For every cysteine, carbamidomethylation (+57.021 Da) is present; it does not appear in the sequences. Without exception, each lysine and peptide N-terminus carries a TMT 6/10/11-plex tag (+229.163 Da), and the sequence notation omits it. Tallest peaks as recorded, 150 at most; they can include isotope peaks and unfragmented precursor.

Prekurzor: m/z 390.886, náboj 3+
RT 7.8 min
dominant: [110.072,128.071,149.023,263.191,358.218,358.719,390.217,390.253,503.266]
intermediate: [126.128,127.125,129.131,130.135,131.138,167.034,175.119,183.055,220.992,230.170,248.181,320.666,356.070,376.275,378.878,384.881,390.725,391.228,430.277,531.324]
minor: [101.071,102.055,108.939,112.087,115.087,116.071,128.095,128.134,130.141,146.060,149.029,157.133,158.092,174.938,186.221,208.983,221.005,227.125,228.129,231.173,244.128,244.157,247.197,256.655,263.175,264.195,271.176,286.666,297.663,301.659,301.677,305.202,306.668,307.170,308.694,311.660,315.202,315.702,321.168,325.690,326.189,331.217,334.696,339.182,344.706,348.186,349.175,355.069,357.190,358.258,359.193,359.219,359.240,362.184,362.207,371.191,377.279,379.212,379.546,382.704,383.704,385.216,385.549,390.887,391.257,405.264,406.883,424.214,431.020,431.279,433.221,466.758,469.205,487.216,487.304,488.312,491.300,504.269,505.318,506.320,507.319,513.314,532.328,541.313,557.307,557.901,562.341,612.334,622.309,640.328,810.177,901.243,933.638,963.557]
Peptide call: TGDHTAAIR
P(correct): 0.99
Could also be: -
Mods: only the fixed ones | Molecular formula: C46[13C]4H84N15[15N]O16 | Bond coverage: 6 of 8 | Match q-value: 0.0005 | Source protein: Response regulator (DQK91_04695, A0A6P1ZK40) | Position in protein: 279-287 | Observed mass: 1169.636 Da | Order taken from the database: G2-D3, A7-I8
Marked peaks:
175.119  y1
359.240  y3
430.277  y4
531.324  y5
334.696  y6++
331.217  b1
503.266  b3
640.328  b4
320.666  b4++
371.191  b5++
158.092  y1-NH3
271.176  y2-NH3
513.314  y5-H2O
325.690  y6-H2O++
622.309  b4-H2O
311.660  b4-H2O++
362.184  b5-H2O++
433.221  b7-H2O++
612.334  a4
384.881  precursor-H2O+++
390.887  precursor+++
244.128  internal TAA
110.072  immonium H
112.087  immonium R-NH3
230.170  cleaved tag
126.128  reporter ion
127.125  reporter ion
128.134  reporter ion
129.131  reporter ion
130.135  reporter ion
130.141  reporter ion
131.138  reporter ion
231.173  cleaved tag isotope
321.168  b4++ isotope
326.189  y6-H2O++ isotope
385.216  precursor-H2O+++ isotope
385.549  precursor-H2O+++ 2nd isotope
431.279  y4 isotope
504.269  b3 isotope
532.328  y5 isotope

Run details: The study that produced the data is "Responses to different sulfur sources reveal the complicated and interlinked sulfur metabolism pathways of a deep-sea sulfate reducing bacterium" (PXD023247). The analysed material came from Oceanidesulfovibrio marinus. Experimental condition: run type: fraction series; strain: CS1; material: cells. Protein cleavage by trypsin. Fragmentation by HCD; spectra measured on Q Exactive Plus.